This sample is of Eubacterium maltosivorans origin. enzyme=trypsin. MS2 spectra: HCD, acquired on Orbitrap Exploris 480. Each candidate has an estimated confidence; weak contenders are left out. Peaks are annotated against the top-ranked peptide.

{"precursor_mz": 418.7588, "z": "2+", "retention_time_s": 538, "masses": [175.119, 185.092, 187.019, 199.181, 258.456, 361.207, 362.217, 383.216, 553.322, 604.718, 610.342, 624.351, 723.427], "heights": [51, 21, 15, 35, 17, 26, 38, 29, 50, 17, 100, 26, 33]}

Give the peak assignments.
175.119: y1
553.322: y5
610.342: y6
723.427: y7
362.217: y7++
199.181: a2

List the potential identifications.
1. ILGAHGIR [99%]

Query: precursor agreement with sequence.
The error is +0.3 ppm relative to the theoretical m/z of 418.7587.